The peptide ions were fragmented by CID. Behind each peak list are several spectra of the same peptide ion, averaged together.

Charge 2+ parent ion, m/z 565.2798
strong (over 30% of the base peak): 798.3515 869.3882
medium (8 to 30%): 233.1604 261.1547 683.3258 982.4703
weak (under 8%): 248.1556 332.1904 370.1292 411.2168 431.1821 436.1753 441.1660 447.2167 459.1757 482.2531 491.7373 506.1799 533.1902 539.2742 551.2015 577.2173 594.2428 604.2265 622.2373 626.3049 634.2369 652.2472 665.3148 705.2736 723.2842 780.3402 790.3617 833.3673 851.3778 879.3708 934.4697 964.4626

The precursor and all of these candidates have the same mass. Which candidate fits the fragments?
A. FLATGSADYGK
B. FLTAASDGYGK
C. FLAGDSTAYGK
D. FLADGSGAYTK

Pick D, FLADGSGAYTK. Count the b and y ions that match: 6 for A, 4 for B, 8 for C and 13 for D.

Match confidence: 99%
Peaks accounted for:
ion	m/z
y9	869.3882
y8	798.3515
y7	683.3258
a2	233.1604
y10	982.4703
b2	261.1547
y3	411.2168
y9-H2O	851.3778
y5	539.2742
y6	626.3049
y4	482.2531
y8-H2O	780.3402
y2	248.1556
b3	332.1904
y7-H2O	665.3148
b4	447.2167
y10-H2O	964.4626
y10++	491.7373